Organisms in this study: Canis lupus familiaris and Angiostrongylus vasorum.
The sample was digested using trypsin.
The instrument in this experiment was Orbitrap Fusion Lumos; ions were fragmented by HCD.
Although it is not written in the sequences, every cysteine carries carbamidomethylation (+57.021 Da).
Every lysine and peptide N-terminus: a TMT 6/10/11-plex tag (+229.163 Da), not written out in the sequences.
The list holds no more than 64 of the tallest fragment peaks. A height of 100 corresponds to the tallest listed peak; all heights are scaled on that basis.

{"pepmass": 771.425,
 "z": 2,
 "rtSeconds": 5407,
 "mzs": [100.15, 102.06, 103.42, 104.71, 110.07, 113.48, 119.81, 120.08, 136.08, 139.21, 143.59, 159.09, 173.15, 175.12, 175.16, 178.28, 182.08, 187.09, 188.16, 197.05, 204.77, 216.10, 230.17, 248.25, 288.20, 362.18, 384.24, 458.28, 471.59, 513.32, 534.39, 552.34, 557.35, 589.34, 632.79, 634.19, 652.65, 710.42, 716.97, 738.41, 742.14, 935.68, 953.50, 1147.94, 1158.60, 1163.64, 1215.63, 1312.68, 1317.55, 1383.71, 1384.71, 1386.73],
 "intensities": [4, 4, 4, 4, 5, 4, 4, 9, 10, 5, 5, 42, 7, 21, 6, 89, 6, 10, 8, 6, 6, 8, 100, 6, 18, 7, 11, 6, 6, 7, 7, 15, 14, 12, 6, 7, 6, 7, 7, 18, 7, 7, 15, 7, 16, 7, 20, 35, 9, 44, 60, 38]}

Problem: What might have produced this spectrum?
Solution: PGPAWSQPLFGR
Confidence: very high, 99%

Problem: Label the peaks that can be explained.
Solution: y1 175.12 | y5 589.34 | y10 1158.60 | y11 1215.63 | b2 384.24 | b4 552.34 | b5 738.41 | b7 953.50 | b9 1163.64 | y3-NH3 362.18 | a5 710.42 | imm(F) 120.08 | imm(W) 159.09 | whole tag 230.17

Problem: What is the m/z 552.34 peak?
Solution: That's b4 at m/z 552.34, in other words the first 4 residues (PGPA), charge 1+.

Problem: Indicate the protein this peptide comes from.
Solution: Complement C1s subcomponent (MASP2, A0A8C0RNY0, Canis lupus), residues 18 to 29.